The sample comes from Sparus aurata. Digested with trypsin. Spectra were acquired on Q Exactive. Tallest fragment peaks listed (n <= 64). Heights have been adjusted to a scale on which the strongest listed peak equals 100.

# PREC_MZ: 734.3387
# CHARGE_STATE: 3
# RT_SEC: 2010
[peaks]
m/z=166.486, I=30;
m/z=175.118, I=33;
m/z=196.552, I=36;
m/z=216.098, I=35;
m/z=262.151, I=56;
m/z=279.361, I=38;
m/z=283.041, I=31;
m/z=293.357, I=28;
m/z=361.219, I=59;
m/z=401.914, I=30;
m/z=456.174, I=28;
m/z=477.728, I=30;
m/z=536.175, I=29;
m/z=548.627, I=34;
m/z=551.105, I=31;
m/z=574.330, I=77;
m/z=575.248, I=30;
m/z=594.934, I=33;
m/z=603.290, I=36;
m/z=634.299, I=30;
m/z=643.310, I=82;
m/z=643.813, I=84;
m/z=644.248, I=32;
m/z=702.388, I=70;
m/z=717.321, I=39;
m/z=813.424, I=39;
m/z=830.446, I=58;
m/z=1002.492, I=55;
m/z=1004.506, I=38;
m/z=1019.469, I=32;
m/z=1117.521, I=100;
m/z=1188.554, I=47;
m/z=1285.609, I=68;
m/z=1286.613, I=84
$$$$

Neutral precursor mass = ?
Using (m/z − 1.00728) × 3, the mass is 2199.994 Da.

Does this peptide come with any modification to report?
Yes. Modification list: deamidation on N13.

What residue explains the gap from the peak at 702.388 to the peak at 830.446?
Between the peaks lies a gap of 128.058, matching glutamine (Q), for which the residue mass is 128.059.

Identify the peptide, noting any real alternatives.
1) TNETGAAAAEPAN(deam)GDQQNVVSR | 0.99

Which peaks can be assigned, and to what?
y1 175.118, y2 262.151, y3 361.219, y5 574.330, y6 702.388, y7 830.446, y9 1002.492, y10 1117.521, y11 1188.554, y12 1285.609, y12^2+ 643.310, b2 216.098, y7-NH3 813.424, y12-H2O^2+ 634.299, internal PAN(deam)GD 456.174, y12^2+ 13C 643.813, y12 13C 1286.613

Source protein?
Perilipin (plin3, A0A671XBN6), residues 7 to 28.

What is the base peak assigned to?
The peak at m/z 1117.521 is y10: the last 10 residues (NGDQQNVVSR), charge 1+.

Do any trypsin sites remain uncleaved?
Zero missed sites.

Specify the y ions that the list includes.
y1, y2, y3, y5, y6, y7, y9, y10, y11 and y12.